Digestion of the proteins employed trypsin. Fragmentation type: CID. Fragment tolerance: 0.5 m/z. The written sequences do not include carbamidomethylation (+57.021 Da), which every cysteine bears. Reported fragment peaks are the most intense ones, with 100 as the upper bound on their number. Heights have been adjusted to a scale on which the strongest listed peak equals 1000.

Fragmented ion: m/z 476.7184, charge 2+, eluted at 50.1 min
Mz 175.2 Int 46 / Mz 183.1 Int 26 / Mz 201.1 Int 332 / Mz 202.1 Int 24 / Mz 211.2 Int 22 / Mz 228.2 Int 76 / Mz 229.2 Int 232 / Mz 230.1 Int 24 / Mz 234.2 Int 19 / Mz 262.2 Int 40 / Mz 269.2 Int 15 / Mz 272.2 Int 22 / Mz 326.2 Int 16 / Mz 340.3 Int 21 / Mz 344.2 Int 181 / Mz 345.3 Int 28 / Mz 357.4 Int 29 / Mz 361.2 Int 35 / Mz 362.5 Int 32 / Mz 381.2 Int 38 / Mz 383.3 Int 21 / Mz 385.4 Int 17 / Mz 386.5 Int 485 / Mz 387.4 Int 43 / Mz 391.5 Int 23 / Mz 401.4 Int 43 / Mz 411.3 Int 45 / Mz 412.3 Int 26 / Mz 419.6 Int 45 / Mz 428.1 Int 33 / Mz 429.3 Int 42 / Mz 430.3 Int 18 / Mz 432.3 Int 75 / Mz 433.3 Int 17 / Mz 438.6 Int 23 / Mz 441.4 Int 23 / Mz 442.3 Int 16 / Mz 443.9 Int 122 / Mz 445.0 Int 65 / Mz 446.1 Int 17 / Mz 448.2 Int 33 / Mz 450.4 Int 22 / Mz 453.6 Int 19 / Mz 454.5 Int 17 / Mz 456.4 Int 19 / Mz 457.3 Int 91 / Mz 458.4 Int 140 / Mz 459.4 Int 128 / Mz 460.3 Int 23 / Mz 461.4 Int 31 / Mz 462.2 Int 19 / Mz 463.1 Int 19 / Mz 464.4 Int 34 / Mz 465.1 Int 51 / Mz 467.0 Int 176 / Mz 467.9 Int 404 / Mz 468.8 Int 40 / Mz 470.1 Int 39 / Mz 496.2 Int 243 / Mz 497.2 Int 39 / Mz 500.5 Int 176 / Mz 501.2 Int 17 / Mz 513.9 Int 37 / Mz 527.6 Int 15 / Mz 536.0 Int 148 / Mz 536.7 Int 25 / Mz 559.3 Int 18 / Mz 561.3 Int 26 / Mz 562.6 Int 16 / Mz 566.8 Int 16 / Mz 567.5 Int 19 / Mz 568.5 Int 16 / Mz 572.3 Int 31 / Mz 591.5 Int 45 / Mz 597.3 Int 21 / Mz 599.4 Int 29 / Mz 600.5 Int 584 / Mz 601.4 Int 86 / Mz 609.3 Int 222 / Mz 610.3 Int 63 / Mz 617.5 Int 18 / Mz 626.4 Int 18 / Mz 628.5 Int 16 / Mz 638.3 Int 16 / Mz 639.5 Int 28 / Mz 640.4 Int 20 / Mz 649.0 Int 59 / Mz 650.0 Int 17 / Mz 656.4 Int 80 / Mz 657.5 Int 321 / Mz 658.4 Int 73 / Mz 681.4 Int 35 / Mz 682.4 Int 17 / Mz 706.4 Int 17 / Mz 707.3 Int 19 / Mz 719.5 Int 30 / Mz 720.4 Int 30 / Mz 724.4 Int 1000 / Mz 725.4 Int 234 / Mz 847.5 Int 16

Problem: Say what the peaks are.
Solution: 381.2 = y3, 496.2 = y4, 609.3 = y5, 724.4 = y6, 229.2 = b2, 344.2 = b3, 457.3 = b4, 572.3 = b5, 719.5 = b6, 211.2 = b2-H2O, 201.1 = a2, 429.3 = a4, 467.9 = p-H2O++, 497.2 = y4 13C, 610.3 = y5 13C, 725.4 = y6 13C

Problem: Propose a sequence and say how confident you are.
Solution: DLDLDM(ox)SK
Confidence: firm, 99%
Also possible: none

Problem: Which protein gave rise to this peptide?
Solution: acetyl-CoA C-acetyltransferase (A0A8W8J328), residues 354 to 361; it is shared, with other genes numbering 4.

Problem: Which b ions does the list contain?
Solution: b2, b3, b4, b5 and b6.

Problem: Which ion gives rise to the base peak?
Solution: That's y6 at m/z 724.4, in other words the last 6 residues (DLDMSK), charge 1+.